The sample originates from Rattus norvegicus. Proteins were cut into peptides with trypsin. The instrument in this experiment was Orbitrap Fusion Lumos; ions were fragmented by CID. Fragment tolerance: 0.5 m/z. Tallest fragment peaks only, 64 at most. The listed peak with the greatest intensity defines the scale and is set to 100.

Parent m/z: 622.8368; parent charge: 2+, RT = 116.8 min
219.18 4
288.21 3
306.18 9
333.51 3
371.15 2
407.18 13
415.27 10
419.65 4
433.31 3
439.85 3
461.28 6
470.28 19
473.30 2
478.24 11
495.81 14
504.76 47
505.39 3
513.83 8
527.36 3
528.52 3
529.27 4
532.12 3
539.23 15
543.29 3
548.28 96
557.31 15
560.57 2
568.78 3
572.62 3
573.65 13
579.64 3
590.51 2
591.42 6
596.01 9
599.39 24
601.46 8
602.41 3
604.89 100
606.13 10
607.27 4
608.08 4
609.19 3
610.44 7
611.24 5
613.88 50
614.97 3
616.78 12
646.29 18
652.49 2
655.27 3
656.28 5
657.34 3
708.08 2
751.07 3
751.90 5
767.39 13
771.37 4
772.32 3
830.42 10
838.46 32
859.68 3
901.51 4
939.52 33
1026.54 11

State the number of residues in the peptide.
A total of 11 residues.

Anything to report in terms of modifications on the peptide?
Yes. To be listed: a TMT 6/10/11-plex tag on the N-terminus.

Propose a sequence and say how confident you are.
(tmt)-NAPSPAATSSL (99%)

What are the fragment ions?
219.18	y2
306.18	y3
407.18	y4
478.24	y5
646.29	y7
830.42	y9
901.51	y10
415.27	b2
599.39	b4
767.39	b6
838.46	b7
939.52	b8
1026.54	b9
288.21	y3-H2O
613.88	prec-H2O++

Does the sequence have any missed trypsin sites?
No site was missed.

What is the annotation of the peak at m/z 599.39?
That peak, m/z 599.39, is b4: the first 4 residues (NAPS), charge 1+.